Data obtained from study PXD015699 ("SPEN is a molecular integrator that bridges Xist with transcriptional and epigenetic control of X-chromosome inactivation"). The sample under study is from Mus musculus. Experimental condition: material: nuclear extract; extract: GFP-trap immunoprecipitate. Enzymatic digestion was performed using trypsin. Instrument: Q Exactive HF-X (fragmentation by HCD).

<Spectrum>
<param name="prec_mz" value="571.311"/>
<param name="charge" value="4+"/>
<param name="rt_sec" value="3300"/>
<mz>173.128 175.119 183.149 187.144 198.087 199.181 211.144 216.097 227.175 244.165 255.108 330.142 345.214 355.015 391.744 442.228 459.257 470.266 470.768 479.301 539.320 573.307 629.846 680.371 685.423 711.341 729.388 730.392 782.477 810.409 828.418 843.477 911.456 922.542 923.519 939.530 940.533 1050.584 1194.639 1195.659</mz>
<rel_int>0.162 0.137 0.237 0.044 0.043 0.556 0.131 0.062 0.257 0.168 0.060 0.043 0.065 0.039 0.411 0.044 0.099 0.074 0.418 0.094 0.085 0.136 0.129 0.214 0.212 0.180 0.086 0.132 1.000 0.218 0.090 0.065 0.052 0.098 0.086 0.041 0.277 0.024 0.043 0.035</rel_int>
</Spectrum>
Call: GPVREGDVLTLLESEREARR
How sure: high
Modified residues: none | Calculated monoisotopic mass: 2281.2139 Da | Intensity explained: 16% | Bond coverage: 6 of 19 | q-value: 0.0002 | Source protein: Small ribosomal subunit protein eS28 (Rps28, P62858) | Taxon: Mus musculus | Residues the ladder does not order: G1-D7, L12-R19
Identified fragments:
b8	810.409
y11^2+	680.371
b7	711.341
y1	175.119
y9^2+	573.307
y10^2+	629.846